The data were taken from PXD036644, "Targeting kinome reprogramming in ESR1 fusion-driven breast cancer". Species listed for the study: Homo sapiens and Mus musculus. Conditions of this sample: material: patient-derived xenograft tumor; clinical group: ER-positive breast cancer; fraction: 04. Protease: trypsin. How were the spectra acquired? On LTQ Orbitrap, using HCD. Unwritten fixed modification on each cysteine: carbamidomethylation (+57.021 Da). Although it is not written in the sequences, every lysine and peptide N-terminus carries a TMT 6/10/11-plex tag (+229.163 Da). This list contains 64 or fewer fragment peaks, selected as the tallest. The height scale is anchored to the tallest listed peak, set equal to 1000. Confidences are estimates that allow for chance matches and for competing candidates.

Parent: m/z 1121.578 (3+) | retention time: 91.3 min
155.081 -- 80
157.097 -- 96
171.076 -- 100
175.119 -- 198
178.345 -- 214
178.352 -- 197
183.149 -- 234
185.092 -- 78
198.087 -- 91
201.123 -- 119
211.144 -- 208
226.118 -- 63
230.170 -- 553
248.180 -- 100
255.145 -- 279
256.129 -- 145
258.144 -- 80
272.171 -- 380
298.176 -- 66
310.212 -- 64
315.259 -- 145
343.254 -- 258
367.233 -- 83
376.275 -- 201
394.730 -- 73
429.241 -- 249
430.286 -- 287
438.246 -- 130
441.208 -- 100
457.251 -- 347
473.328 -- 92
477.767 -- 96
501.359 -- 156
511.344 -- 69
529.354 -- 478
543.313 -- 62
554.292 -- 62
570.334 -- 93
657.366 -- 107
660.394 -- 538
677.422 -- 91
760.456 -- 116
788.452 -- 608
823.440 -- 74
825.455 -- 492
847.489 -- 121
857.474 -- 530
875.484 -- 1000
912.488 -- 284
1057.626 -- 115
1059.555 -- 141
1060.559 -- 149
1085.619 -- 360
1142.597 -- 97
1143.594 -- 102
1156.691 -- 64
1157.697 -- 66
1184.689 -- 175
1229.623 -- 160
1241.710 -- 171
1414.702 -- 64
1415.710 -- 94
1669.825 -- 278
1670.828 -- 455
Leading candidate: ISVMQSPLVGVTSTP(ox)GTGQSMFSPASIGQPR
P(correct): 70%
Runners-up: ISVMQSPLVGVTSTPGTGQSM(ox)FSPASIGQPR (30%)
Protein's organism: Homo sapiens | Measured neutral mass: 3361.712 Da
What each peak is for the first candidate:
internal-VG 157.097
internal-P(ox)G 171.076
y1 175.119
internal-PL-CO 183.149
internal-SP 185.092
internal-VT 201.123
internal-PL 211.144
internal-QP 226.118
cleaved tag 230.170
y2-NH3 255.145
internal-SPA 256.129
internal-GVT 258.144
y2 272.171
internal-SPL 298.176
internal-PLV 310.212
a1 315.259
b1 343.254
internal-PLVG 367.233
b2 430.286
y4 457.251
a3 501.359
b3-H2O 511.344
b3 529.354
internal-PASIGQ 554.292
y5 570.334
y6 657.366
b4 660.394
a5 760.456
b5 788.452
y8 825.455
a6 847.489
b6-H2O 857.474
b6 875.484
y9 912.488
a8 1057.626
y10 1059.555
y10 13C 1060.559
b8 1085.619
a9 1156.691
a9 13C 1157.697
b9 1184.689
b10 1241.710